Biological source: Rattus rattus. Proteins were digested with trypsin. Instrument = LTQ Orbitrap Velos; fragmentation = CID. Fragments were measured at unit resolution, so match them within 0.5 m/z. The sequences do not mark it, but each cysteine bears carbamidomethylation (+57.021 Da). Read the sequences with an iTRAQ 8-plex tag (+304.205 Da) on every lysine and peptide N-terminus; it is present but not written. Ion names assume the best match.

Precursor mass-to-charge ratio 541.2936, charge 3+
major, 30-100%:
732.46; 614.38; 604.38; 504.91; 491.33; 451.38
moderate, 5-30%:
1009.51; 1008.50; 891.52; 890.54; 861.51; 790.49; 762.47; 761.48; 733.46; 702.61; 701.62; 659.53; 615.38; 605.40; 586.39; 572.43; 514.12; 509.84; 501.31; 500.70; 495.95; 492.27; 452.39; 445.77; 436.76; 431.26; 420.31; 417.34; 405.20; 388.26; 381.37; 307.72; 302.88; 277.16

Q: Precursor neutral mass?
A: The calculation (m/z − 1.00728) × 3 returns 1620.859 Da.

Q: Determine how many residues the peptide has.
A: Length: 8 residues.

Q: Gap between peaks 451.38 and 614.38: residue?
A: gap=163.00; residue=tyrosine (Y); residue mass=163.06

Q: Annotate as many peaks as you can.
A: y1+ (451.38) | y2+ (614.38) | y2++ (307.72) | y3+ (761.48) | y3++ (381.37) | y4+ (890.54) | y4++ (445.77) | y5++ (509.84) | b1+ (420.31) | b2+ (491.33) | b3+ (604.38) | b3++ (302.88) | b4+ (732.46) | b5+ (861.51) | b5++ (431.26) | b6+ (1008.50) | b6++ (504.91) | y4-H2O++ (436.76) | b6-H2O++ (495.95) | b3-H2O+ or b7++ (586.39) | y1+ 13C (452.39) | b2+ 13C (492.27) | b3+ 13C (605.40) | y2+ 13C (615.38) | b4+ 13C (733.46) | y3+ 13C (762.47) | y4+ 13C (891.52) | b6+ 13C (1009.51)

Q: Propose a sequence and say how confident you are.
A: DALQEM(ox)YK [confident, 99%]

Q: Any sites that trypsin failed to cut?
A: No missed cleavages.

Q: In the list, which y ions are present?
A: y1, y2, y3, y4 and y5.

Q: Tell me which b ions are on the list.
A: b1, b2, b3, b4, b5 and b6.